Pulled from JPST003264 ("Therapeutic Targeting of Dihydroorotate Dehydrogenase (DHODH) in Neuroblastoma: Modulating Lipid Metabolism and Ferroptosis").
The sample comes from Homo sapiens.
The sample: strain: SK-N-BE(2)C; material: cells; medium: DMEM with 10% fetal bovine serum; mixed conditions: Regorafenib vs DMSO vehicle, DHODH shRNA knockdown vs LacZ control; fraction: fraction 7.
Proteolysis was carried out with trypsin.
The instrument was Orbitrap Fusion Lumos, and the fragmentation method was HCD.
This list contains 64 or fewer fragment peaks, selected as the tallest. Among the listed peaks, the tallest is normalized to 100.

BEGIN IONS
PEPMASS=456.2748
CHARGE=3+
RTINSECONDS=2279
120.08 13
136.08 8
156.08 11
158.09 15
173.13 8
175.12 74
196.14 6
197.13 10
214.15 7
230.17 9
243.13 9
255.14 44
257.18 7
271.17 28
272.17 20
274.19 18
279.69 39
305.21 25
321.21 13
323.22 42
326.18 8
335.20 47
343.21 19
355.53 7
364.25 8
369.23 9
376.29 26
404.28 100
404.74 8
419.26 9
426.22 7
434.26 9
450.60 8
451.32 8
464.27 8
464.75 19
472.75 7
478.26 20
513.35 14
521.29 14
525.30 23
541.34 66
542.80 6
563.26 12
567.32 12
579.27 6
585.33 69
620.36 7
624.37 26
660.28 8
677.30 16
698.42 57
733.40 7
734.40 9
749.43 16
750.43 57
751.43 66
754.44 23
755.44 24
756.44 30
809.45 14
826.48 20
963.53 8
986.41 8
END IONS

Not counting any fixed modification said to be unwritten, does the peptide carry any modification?
Reportable modification: yes; a TMTpro tag on the N-terminus.

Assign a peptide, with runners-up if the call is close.
[+304.2071]-VHQIELAPR [high, 99%]

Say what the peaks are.
175.12  y1
272.17  y2
343.21  y3
585.33  y5
698.42  y6
826.48  y7
963.53  y8
404.28  b1
541.34  b2
271.17  b2²⁺
335.20  b3²⁺
158.09  y1-NH3
255.14  y2-NH3
326.18  y3-NH3
567.32  y5-H2O
809.45  y7-NH3
404.74  y7-H2O²⁺
376.29  a1
513.35  a2
450.60  prec-NH3³⁺
243.13  internal IE
305.21  whole tag

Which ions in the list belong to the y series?
y1, y2, y3, y5, y6, y7 and y8.